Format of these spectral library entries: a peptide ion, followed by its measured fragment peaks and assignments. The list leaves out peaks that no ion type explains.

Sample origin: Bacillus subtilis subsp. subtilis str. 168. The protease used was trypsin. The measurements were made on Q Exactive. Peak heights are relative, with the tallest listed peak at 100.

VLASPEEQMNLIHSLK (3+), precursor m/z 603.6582
110.072	7	immonium H
129.103	7	y(1)-H2O+
130.087	4	y(1)-NH3+
147.113	10	y(1)+
157.134	3	internal LA-CO
159.077	3	internal AS
185.129	5	internal LA
185.165	100	a(2)+
199.108	7	internal PE-CO
199.180	8	internal LI-CO
213.160	41	b(2)+
227.103	13	internal PE
227.176	3	internal LI
260.197	4	y(2)+
272.161	3	internal LAS
284.198	5	b(3)+
347.230	12	y(3)+
356.146	6	internal PEE
484.205	5	internal PEEQ
484.288	13	y(4)+
597.379	4	y(5)+
763.395	4	y(13)++
824.505	7	y(7)+
955.547	8	y(8)+
1083.600	7	y(9)+
1212.637	5	y(10)+
1341.679	4	y(11)+
1438.736	31	y(12)+
P(correct): 99%

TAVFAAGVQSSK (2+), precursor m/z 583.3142
120.081	57	immonium F
129.102	11	y(1)-H2O+
145.097	54	a(2)+
147.112	4	y(1)+
173.092	100	b(2)+
219.149	16	internal VF-CO
247.144	9	internal VF
272.160	19	b(3)+
299.168	5	internal AAGV
321.176	12	y(3)+
449.234	9	y(4)+
605.320	12	y(6)+
676.367	28	y(7)+
747.397	28	y(8)+
894.465	39	y(9)+
993.521	10	y(10)+
P(correct): 99%

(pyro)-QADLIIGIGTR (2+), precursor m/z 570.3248
175.119	19	y(1)+
259.140	7	y(2)-NH3+
298.103	14	b(3)+
316.163	6	y(3)-NH3+
333.188	27	y(3)+
383.192	52	a(4)+
411.188	60	b(4)+
446.272	5	y(4)+
503.294	92	y(5)+
524.268	11	b(5)+
616.378	100	y(6)+
729.459	22	y(7)+
P(correct): 99%

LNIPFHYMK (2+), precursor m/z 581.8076
104.053	4	immonium M
110.072	26	immonium H
120.081	8	immonium F
129.102	8	y(1)-H2O+
130.086	5	y(1)-NH3+
136.076	5	immonium Y
147.113	9	y(1)+
200.139	18	a(2)+
211.108	20	b(2)-NH3+
228.135	100	b(2)+
278.152	3	y(2)+
301.130	6	internal HY
382.188	17	internal PFH
432.168	2	internal HYM
441.215	5	y(3)+
545.251	10	internal PFHY
578.274	11	y(4)+
676.290	5	internal PFHYM
725.339	4	y(5)+
822.399	42	y(6)+
935.472	5	y(7)+
1049.530	2	y(8)+
P(correct): 99%